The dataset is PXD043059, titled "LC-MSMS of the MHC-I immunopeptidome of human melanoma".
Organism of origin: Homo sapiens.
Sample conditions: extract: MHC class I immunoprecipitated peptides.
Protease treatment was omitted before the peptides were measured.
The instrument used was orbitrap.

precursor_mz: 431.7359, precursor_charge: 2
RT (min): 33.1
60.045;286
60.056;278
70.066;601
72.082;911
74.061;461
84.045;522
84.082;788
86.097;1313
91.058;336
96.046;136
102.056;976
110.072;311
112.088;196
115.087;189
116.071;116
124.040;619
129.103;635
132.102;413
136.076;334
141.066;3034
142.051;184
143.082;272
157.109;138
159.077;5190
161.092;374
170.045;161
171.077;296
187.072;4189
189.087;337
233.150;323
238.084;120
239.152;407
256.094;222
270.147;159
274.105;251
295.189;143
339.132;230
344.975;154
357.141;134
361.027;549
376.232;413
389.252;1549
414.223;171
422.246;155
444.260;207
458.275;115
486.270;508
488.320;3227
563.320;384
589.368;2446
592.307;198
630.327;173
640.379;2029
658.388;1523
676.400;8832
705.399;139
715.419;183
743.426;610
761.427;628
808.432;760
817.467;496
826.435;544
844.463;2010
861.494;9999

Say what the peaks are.
- 676.40: y6
- 159.08: a2
- 187.07: b2
- 488.32: y4
- 589.37: y5
- 389.25: y3
- 658.39: y6-H2O
- 86.10: immonium L/I
- 102.06: immonium E
- 72.08: immonium V
- 84.05: immonium E-H2O
- 74.06: immonium T
- 132.10: y1
- 161.09: int ST-CO
- 189.09: int ST
- 233.15: y2
- 171.08: int ST-H2O
- 60.05: immonium S
- 274.11: b3
- 256.09: b3-H2O
- 444.26: int STVR
- 112.09: immonium R-NH3
- 630.33: b6
- 295.19: y5^2
- 357.14: b4-H2O
- 458.28: int TVRT

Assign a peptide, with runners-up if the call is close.
GESTVRTI, probability 99%